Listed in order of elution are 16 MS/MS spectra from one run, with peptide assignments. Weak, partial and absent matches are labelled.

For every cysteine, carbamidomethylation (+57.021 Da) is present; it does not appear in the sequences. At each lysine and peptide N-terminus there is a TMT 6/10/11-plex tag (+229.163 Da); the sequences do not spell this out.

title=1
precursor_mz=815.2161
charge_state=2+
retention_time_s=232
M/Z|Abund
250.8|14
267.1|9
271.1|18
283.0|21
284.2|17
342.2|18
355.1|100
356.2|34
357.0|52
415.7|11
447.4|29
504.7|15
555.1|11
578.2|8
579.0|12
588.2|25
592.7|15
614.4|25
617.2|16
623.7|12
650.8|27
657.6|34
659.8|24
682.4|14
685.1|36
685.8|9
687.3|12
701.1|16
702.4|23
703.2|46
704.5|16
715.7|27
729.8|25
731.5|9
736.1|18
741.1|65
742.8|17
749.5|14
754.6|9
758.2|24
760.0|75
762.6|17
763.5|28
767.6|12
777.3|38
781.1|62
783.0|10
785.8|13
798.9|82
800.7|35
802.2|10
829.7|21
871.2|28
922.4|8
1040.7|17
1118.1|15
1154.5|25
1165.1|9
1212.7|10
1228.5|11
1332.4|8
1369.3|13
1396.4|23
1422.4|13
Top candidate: no peptide assigned

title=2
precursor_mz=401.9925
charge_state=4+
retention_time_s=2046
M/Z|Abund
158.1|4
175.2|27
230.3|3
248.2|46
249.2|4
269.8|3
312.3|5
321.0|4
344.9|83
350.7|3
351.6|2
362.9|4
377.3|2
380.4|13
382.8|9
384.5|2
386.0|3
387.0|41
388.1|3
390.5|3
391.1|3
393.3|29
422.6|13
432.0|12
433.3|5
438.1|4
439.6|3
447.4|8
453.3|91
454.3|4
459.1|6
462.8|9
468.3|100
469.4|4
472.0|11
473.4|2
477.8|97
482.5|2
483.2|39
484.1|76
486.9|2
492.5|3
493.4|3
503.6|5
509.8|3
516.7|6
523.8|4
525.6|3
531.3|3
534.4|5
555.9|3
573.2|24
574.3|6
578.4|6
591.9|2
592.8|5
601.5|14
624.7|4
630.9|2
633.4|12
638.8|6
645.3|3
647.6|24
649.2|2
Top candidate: not identified

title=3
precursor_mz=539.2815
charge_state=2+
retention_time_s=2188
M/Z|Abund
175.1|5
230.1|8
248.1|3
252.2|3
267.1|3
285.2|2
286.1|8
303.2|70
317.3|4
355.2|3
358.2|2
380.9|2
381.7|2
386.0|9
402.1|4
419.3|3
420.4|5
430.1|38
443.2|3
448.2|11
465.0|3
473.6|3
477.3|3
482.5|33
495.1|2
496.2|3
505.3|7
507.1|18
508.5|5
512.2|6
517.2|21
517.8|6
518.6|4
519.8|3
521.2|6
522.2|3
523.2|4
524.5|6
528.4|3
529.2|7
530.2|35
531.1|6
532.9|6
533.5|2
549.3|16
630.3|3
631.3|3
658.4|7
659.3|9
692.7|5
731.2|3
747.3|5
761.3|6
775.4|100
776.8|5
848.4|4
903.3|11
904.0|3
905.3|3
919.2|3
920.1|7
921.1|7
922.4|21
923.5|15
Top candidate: SMTPEQR
Certainty: 60%
Assignments: b5 = 775.4 | y2 = 303.2 | b2-H2O = 430.1 | p-H2O 2+ = 530.2 | b3 = 549.3 | b6 = 903.3 | b2 = 448.2 | y2-NH3 = 286.1 | y4 = 529.2 | y4-NH3 = 512.2 | y6 = 761.3 | a3 = 521.2 | a5 = 747.3 | y1 = 175.1 | b1 = 317.3 | y5 = 630.3 | y2-H2O = 285.2

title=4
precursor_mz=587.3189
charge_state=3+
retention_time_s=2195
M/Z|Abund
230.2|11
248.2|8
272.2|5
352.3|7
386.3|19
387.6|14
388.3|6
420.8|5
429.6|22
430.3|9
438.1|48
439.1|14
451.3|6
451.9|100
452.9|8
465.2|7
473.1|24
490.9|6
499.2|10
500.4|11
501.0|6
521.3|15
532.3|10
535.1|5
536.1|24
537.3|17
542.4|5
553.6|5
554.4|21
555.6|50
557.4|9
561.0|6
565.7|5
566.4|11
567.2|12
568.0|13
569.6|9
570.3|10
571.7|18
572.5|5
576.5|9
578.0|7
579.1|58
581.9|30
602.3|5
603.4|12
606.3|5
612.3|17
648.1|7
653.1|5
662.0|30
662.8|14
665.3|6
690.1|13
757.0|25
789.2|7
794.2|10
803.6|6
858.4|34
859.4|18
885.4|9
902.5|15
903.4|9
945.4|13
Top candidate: AHPPAAQPASAASQAR
Certainty: 90%
Modified residues: only the fixed ones
Bonds covered: 9 of 15
Protein: Brefeldin A-inhibited guanine nucleotide-exchange protein 2 (PAPYR_459, A0ABQ8UZJ6)
Position in protein: 2678-2693
Order not fixed by the main ion series: A1-H2, P4-A5, A12-R16
Assignments: b7 2+ = 451.9 | b10 2+ = 579.1 | y12-H2O 2+ = 555.6 | b2 = 438.1 | y9 = 858.4 | y14 2+ = 662.0 | b9 2+ = 536.1 | y9 2+ = 429.6 | y9 isotope = 859.4 | b7 = 902.5 | b2 isotope = 439.1 | b6 2+ = 387.6 | y7 = 690.1 | y6 = 603.4 | b8 2+ = 500.4 | b10-H2O 2+ = 570.3 | y5 = 532.3 | b7 isotope = 903.4 | b7-NH3 = 885.4 | b5 2+ = 352.3 | b3 = 535.1

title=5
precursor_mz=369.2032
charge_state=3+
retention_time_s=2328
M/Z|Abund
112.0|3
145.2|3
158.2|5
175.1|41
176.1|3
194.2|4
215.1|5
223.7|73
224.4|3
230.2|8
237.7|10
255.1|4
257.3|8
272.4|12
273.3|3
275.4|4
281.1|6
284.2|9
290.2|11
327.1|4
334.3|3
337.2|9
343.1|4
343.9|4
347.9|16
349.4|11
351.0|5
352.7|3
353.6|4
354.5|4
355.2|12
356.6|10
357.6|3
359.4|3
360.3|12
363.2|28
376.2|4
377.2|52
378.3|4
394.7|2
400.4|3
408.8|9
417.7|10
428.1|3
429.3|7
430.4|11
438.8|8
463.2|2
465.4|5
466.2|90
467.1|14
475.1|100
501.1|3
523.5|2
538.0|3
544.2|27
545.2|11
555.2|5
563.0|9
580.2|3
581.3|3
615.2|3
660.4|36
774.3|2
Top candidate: FPADRDR
Certainty: 80%
Assignments: b6 2+ = 466.2 | y3 2+ = 223.7 | b1 = 377.2 | y1 = 175.1 | b4 = 660.4 | p-H2O 3+ = 363.2 | y4-H2O 2+ = 272.4 | y2 = 290.2 | b2 2+ or y6-H2O 3+ = 237.7 | b5 2+ = 408.8 | y4 2+ = 281.1 | b1 isotope = 378.3

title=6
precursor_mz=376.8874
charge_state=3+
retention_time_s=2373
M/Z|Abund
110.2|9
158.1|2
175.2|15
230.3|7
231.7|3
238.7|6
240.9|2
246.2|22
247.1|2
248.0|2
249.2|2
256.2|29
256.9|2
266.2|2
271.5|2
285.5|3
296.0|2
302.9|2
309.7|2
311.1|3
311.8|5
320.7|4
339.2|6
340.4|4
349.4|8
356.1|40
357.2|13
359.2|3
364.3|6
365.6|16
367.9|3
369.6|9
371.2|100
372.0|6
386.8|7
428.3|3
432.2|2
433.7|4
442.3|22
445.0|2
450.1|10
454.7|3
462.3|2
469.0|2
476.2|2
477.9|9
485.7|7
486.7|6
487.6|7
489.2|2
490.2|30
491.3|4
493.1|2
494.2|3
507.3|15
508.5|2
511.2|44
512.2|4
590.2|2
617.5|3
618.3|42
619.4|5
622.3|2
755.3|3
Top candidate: FLQHQAR
Certainty: 80%
Assignments: p-H2O 3+ = 371.2 | y4 = 511.2 | b3 = 618.3 | y3-H2O = 356.1 | b2 = 490.2 | y4 2+ = 256.2 | y2 = 246.2 | b5 2+ = 442.3 | y1 = 175.2 | b6 2+ = 477.9 | b4-H2O 2+ or b4-NH3 2+ = 369.6 | imm. H = 110.2 | b3 isotope = 619.4 | y4 isotope = 512.2 | b2 isotope = 491.3 | y4-NH3 = 494.2 | b4 = 755.3

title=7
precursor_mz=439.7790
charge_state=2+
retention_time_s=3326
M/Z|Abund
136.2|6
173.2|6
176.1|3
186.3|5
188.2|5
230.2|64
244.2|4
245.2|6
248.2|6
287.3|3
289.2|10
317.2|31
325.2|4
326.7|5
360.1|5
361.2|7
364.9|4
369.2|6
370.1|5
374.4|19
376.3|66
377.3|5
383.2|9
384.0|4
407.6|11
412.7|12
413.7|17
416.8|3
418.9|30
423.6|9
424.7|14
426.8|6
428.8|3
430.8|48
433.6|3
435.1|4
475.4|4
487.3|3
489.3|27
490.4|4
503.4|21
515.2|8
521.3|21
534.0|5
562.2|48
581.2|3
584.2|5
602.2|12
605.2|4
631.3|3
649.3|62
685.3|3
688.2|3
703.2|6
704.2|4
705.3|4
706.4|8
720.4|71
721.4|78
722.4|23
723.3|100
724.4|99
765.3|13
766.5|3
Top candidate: not identified

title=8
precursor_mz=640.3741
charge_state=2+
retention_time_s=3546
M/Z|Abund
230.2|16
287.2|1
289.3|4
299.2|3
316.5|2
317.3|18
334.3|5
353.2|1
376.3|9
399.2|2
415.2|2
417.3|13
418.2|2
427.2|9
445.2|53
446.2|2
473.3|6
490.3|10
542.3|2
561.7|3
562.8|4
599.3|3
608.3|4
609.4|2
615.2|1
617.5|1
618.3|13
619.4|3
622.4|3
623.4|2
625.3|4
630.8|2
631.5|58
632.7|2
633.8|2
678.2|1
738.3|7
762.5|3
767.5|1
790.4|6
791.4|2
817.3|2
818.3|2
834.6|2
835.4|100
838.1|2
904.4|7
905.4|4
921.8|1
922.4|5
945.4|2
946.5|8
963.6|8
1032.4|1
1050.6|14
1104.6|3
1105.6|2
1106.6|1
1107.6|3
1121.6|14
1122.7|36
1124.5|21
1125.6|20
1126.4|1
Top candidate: unidentified

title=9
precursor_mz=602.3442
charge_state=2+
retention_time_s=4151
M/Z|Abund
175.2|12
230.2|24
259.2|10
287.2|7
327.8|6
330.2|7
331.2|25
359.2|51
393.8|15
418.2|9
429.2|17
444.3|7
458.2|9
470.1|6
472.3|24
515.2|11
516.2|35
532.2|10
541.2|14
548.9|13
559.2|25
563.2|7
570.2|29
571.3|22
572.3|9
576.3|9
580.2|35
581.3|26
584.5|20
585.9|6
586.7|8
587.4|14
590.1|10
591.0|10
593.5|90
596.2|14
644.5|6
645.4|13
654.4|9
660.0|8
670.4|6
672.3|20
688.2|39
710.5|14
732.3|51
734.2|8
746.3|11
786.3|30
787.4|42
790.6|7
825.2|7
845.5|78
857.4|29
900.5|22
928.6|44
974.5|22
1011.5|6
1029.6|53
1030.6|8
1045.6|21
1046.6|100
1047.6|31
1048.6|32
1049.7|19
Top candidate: EVTEVIER
Certainty: 98%
Modified residues: only the fixed ones
Bonds covered: 7 of 7
Protein: FYVE-type domain-containing protein (PAPYR_3429, A0ABQ8USS0)
Position in protein: 808-815
Order not fixed by the main ion series: none
Assignments: p-H2O 2+ = 593.5 | y7 = 845.5 | b7 = 1029.6 | b1 = 359.2 | b5 = 787.4 | b4 = 688.2 | y4 = 516.2 | b3 = 559.2 | a1 = 331.2 | b6 = 900.5 | b3-H2O = 541.2 | y5 = 645.4 | y1 = 175.2 | y6 = 746.3 | b2 = 458.2 | b7 isotope = 1030.6 | y2-NH3 = 287.2 | b4-H2O = 670.4 | b7-H2O = 1011.5

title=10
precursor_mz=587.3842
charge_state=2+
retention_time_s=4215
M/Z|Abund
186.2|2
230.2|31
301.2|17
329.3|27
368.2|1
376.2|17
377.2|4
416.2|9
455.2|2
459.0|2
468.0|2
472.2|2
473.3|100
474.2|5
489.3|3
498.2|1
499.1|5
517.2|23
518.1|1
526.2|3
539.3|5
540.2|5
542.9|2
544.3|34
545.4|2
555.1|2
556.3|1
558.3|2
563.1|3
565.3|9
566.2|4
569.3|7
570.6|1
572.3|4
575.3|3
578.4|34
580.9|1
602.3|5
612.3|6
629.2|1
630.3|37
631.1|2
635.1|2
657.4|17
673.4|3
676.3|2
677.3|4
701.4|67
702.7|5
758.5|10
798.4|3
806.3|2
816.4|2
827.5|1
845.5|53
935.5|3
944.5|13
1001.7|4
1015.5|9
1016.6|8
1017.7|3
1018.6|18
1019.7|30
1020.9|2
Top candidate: ASTIVPK
Certainty: 45%
Assignments: y2 = 473.3 | b5 = 701.4 | p-H2O 2+ = 578.4 | b1 = 301.2 | y1 = 376.2 | y2 isotope = 474.2 | b4 = 602.3 | y1 isotope = 377.2 | y3 = 572.3 | a5 = 673.4 | b3 = 489.3 | b6 = 798.4

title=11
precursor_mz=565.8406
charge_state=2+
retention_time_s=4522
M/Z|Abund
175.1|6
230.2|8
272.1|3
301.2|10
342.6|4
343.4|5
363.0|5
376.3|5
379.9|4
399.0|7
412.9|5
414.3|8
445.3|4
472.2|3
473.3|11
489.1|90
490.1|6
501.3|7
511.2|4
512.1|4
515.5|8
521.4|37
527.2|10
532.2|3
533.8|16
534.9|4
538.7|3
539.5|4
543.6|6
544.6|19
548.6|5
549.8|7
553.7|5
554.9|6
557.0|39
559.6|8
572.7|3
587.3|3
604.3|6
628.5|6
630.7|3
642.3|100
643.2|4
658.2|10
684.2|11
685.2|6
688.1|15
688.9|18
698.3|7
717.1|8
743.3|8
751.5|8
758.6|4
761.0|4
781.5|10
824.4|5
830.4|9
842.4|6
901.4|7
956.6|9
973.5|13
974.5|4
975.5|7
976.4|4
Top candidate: none found

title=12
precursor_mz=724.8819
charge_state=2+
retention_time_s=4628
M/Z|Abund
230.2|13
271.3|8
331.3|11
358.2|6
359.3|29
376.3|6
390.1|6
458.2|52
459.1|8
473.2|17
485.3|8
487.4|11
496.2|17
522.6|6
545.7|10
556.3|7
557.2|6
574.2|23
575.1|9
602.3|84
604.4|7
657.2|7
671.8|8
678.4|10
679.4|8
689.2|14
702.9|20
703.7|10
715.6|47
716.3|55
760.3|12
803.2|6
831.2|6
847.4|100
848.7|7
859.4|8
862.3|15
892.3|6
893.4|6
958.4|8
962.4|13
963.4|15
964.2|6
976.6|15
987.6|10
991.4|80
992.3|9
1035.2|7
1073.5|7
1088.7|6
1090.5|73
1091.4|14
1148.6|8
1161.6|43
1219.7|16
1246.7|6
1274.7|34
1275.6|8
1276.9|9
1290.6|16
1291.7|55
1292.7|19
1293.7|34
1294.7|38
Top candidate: QESDRWRSR
Certainty: 70%
Assignments: p-H2O 2+ = 716.3 | b8 = 1274.7 | b3 = 574.2 | b4 = 689.2 | y7 = 962.4 | y5 = 760.3 | b2 = 487.4 | b3 isotope = 575.1 | b8 isotope = 1275.6 | y8-H2O = 1073.5 | b3-H2O = 556.3 | y4 = 604.4 | b1 = 358.2

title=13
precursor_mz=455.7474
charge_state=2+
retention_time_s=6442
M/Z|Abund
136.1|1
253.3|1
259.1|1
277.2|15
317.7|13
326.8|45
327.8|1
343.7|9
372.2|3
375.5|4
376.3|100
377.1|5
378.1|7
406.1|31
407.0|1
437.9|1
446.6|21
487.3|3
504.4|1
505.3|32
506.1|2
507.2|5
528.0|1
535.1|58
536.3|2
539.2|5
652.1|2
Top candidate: unidentified

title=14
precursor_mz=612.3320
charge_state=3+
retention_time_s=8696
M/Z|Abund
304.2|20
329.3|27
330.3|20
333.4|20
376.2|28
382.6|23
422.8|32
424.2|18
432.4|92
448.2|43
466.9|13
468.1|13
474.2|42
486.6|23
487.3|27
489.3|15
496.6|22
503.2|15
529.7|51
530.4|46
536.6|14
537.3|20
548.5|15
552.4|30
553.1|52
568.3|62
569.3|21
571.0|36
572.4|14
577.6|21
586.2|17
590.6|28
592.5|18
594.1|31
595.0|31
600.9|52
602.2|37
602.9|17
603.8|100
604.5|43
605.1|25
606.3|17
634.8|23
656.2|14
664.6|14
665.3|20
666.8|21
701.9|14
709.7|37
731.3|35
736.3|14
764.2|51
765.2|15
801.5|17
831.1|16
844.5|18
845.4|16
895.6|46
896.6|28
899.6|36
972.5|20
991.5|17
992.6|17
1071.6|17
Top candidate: not identified

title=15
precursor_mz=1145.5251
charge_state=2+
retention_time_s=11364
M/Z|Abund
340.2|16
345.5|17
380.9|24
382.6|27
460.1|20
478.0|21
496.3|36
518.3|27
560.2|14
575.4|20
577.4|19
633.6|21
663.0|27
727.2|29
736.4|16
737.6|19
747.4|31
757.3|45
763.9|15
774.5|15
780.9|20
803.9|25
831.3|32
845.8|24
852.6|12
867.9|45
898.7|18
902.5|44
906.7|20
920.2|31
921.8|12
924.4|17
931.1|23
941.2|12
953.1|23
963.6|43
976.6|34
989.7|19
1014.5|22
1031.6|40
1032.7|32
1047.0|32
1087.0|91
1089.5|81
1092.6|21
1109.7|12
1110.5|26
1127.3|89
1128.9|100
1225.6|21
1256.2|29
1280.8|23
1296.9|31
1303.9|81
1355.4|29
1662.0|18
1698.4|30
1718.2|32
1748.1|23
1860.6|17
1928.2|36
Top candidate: no confident match

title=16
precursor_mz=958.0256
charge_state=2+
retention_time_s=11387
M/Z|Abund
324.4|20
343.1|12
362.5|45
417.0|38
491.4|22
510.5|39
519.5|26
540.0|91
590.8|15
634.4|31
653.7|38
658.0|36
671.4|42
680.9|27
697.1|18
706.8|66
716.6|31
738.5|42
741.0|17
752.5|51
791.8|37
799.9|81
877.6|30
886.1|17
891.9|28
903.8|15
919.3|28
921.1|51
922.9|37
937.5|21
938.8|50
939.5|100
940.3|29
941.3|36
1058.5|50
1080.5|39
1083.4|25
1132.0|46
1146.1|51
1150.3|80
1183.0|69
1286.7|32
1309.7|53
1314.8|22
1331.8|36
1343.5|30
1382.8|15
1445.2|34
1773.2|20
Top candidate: no peptide assigned

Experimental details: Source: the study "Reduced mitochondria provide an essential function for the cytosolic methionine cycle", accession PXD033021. Derived from Paratrimastix pyriformis. Sample details: material: cells; tmt channels: differential centrifugation subcellular fractions (LOPIT). Digested with trypsin. Peptides were fragmented with CID and the spectra were recorded on Orbitrap Fusion. Low-resolution MS/MS; allow 0.5 m/z on fragment masses.